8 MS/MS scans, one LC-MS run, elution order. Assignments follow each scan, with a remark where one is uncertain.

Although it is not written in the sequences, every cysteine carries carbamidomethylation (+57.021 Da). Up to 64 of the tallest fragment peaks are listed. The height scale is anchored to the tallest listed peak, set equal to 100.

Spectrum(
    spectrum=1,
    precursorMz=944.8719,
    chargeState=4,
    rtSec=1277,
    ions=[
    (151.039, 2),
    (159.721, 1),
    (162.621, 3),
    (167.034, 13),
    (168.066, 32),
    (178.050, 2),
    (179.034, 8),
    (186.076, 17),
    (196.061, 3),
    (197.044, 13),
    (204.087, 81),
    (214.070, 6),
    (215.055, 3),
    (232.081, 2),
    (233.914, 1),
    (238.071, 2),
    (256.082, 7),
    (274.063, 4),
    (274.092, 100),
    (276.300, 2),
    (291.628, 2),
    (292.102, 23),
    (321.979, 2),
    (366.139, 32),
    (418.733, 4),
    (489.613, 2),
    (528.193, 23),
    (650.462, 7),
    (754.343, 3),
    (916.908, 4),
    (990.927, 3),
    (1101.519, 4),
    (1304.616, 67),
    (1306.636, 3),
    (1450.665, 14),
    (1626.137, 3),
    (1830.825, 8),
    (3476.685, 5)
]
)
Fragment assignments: no ion series assigned
Putative peptide: unassigned

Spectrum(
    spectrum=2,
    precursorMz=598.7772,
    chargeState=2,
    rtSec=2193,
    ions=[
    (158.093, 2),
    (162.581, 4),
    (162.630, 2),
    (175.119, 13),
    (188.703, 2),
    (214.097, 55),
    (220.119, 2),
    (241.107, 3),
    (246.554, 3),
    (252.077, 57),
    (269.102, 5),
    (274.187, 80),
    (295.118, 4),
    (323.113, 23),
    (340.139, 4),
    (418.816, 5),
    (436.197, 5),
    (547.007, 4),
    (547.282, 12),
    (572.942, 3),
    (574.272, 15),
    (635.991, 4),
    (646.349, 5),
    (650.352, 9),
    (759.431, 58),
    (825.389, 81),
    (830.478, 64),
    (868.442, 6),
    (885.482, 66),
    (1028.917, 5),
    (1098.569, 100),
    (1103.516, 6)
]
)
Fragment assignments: no ion series assigned
Putative peptide: no confident match

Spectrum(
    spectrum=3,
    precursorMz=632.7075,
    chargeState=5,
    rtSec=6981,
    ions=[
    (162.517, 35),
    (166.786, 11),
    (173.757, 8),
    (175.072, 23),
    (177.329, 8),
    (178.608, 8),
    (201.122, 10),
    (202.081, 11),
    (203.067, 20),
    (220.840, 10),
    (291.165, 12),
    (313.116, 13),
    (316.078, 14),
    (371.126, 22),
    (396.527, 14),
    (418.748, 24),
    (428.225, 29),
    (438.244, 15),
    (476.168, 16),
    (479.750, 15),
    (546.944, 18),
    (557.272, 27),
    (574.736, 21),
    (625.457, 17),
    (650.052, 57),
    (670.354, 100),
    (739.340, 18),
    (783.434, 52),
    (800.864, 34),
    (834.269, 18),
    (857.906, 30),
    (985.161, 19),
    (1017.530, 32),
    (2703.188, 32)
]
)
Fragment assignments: y3 +GSK at 291.165, y4 +H at 428.225, y5 +E at 557.272, y6 +L at 670.354, y7 +I at 783.434, y9 +SF at 1017.530
Putative peptide: DAM(+15.99)GCNALHLAAQHGHTEIVSFILEHGSK
ID confidence: 0.60
Lower-ranked matches: other (confidence 0.40)

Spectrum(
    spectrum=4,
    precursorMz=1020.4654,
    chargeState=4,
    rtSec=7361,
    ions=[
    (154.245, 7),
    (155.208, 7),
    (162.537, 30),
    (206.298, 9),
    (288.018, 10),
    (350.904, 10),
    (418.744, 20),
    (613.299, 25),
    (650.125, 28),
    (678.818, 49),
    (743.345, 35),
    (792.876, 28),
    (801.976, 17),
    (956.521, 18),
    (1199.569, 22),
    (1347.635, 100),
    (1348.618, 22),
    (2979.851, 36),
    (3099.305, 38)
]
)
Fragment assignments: no ion series assigned
Putative peptide: no reliable match

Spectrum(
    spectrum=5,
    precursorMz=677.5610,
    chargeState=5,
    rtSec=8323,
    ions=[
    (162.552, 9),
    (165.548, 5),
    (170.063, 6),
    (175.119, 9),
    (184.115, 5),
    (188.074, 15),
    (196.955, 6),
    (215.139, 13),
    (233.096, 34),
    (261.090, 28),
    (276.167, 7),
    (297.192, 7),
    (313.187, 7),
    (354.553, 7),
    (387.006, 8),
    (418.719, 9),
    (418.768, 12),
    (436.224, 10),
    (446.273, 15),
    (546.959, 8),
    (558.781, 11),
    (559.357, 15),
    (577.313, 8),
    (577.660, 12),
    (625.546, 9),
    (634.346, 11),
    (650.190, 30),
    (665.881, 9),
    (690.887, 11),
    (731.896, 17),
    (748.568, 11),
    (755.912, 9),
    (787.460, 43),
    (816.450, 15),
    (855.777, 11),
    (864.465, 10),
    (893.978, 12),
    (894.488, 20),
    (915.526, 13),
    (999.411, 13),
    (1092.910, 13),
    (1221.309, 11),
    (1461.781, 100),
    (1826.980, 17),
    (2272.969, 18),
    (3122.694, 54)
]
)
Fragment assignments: no ion series assigned
Putative peptide: no reliable match

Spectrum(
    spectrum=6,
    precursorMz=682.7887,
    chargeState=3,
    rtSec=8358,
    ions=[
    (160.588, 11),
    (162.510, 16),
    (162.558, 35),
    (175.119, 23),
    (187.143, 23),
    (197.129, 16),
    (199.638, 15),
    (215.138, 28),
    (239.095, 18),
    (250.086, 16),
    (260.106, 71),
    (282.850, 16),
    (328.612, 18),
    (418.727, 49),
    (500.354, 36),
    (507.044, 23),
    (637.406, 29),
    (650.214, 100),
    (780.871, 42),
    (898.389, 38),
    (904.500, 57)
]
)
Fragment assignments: no ion series assigned
Putative peptide: unknown

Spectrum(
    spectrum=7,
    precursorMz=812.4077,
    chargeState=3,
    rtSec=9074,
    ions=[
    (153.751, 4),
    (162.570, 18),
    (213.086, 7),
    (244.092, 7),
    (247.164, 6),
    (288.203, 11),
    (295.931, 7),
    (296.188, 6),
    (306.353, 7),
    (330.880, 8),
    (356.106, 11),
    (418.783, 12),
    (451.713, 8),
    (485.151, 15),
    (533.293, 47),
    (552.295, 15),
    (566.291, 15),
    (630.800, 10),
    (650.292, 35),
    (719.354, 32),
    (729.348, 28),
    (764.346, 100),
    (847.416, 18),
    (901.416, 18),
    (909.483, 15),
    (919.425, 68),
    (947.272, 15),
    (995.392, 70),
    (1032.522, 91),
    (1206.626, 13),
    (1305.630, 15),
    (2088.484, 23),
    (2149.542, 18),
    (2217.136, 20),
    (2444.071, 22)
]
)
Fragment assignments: y6 at 719.354, y7 +Q at 847.416, b8 at 919.425, b9 +L at 1032.522, b10 2+ +V at 566.291, b8-H2O at 901.416, b13-H2O 2+ at 729.348
Putative peptide: HLSDHLSELVENTLQDLEQSK
ID confidence: 0.90
Lower-ranked matches: none
Modified residues: none
Calculated monoisotopic mass: 2434.1976 Da
Source protein: Activating signal cointegrator 1 complex subunit 3 (snrnp200, A0A6P6P8J9)

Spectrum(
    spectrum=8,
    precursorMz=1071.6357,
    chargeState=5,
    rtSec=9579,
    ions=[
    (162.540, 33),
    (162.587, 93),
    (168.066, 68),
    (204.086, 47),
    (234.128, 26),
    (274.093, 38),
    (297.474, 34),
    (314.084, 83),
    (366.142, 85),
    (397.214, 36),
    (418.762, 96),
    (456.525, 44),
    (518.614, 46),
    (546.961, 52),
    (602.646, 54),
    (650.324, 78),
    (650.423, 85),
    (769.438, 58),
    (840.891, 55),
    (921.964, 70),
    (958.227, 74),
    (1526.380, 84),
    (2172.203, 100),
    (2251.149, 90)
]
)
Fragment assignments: no ion series assigned
Putative peptide: none found

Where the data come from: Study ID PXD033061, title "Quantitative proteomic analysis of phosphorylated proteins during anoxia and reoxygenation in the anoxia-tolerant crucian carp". Species sampled: Carassius carassius. Brain tissue lysed, acetone-precipitated, reduced, alkylated and trypsin-digested; phosphopeptides enriched on TiO2; nano-LC C18 50 cm, 180 min gradient; Q Exactive data-dependent top-10 HCD, label-free quantitation. The sample: material: brain; extract: phosphopeptides (TiO2 enrichment). Protease: trypsin. Instrument: Q Exactive.